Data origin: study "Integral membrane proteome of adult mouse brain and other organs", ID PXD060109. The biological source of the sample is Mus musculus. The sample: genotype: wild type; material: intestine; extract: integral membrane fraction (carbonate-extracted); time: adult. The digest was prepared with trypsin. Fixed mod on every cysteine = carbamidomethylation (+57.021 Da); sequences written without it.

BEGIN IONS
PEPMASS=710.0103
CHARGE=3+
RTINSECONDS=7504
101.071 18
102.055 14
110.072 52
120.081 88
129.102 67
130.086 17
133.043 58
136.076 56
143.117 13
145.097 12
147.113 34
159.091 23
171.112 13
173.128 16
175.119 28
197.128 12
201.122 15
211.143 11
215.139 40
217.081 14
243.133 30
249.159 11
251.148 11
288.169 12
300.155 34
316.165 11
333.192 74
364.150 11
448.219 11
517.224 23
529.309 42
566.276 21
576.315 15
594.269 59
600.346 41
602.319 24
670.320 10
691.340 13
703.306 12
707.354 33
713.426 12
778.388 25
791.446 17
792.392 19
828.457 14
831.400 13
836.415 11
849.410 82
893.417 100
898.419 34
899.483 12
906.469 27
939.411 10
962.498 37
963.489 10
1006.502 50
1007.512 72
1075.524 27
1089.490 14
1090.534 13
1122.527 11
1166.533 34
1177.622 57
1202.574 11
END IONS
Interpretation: (pyro)-QMTLHIADLCLGTDKDWK (very high)
Modifications: cyclisation to pyroglutamate on the N-terminus | Monoisotopic mass: 2127.0129 Da | Precursor error: -1.8 ppm | Share of listed intensity explained: 57% | Backbone bonds with an ion: 14 of 17 | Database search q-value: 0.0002 | Residues whose order the peaks leave open: Q1-L4
Fragment annotation: y1 at 147.113; y2 at 333.192; y3 at 448.219; y4 at 576.315; y5 at 691.340; y6 at 792.392; y7 at 849.410; y8 at 962.498; y9 at 1122.527; y14 2+ at 836.415; b5 at 594.269; b6 at 707.354; b7 at 778.388; b8 at 893.417; b9 at 1006.502; b10 at 1166.533; b16 2+ at 898.419; y1-H2O at 129.102; y1-NH3 at 130.086; y2-NH3 at 316.165; y7-H2O at 831.400; a5 at 566.276; int. LG-CO at 143.117; int. LG at 171.112; int. TL-H2O at 197.128; int. TL at 215.139; int. TD at 217.081; int. LH at 251.148; Q immonium at 101.071; H immonium at 110.072; C(cam) immonium at 133.043; W immonium at 159.091
Apparently also in the isolation window: LEGLTDEINFLR, 2+, precursor 710.38. Ions: y1 at 175.119; b2 at 243.133; b3 at 300.155; y7 at 906.469; y8 at 1007.512; y10 at 1177.622